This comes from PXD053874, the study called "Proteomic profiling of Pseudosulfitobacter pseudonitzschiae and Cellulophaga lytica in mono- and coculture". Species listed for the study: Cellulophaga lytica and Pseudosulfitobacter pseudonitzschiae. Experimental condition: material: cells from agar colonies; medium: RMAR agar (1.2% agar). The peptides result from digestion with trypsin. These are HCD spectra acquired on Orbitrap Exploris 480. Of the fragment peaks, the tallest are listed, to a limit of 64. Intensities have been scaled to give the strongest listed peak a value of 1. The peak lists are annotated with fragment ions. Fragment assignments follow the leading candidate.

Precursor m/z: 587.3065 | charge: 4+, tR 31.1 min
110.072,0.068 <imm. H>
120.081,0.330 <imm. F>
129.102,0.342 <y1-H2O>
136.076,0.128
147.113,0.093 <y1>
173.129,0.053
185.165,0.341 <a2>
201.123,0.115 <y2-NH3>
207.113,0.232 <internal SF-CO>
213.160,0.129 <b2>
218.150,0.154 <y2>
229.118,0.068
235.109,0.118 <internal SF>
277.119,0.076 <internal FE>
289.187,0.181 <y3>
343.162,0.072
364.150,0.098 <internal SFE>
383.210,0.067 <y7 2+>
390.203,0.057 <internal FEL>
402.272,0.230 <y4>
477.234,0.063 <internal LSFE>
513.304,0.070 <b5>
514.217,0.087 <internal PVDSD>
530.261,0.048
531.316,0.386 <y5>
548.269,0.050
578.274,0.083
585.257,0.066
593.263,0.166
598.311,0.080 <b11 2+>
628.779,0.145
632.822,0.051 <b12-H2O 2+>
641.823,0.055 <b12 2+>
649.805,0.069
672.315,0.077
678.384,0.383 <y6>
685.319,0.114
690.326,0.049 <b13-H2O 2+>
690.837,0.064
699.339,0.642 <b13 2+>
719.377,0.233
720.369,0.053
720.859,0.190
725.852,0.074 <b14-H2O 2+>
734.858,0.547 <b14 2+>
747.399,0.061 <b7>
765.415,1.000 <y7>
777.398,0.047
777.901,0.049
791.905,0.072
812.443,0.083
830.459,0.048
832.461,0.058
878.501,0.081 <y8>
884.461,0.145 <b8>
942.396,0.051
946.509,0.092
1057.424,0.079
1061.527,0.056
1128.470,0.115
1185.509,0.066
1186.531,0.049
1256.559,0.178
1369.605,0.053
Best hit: VLKDGSFHPVDSDALSFELAAK (99%)
Mods: none
Chemical formula: C106H164N26O34
Neutral mass: 2345.197 Da
Residues whose order the peaks leave open: V1-L2, K3-G5, S6-F7, P9-D11